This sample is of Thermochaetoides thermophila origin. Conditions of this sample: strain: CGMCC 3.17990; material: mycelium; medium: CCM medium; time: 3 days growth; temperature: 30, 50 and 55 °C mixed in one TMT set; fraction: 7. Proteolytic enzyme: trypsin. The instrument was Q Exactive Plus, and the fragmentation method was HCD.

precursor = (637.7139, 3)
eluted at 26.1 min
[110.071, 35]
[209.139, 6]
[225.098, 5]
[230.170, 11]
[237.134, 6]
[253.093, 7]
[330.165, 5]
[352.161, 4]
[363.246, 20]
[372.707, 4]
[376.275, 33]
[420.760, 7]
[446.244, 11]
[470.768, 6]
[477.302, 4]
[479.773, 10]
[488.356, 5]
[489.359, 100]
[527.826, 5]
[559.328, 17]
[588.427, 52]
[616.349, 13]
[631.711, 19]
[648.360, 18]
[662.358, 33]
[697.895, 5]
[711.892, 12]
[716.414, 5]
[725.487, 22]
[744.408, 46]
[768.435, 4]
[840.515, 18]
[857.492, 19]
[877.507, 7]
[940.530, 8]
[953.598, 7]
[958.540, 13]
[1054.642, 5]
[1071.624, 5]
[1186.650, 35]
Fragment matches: y1 376.275, y2 489.359, y3 588.427, y4 725.487, y4 2+ 363.246, y5 840.515, y5 2+ 420.760, y6 953.598, y6 2+ 477.302, y7 1054.642, y7 2+ 527.826, b2 446.244, b3 559.328, b4 616.349, b5 744.408, b6 857.492, b7 958.540, b8 1071.624, b9 1186.650, b10 2+ 662.358, b11 2+ 711.892, b12 2+ 768.435, b7-H2O 940.530, a5 716.414, prec-H2O 3+ 631.711, int(HV-CO) 209.139, int(DH-CO) 225.098, int(HV) 237.134, int(DH) 253.093, int(TLD) 330.165, int(DHV) 352.161, imm. H 110.071, whole tag 230.170
ID: [TMT6plex]-SEIGQLTLDHVLK[TMT6plex] (99%)
Modifications: a TMT 6/10/11-plex tag on the N-terminus and a TMT 6/10/11-plex tag on K13
Molecular formula: C80[13C]8H149N19[15N]2O25
Calculated mass: 1910.1243 Da
Share of listed intensity explained: 91%
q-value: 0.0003
Protein match: Prohibitin-like protein (CTHT_0041710, G0SAB8)
Species: Chaetomium thermophilum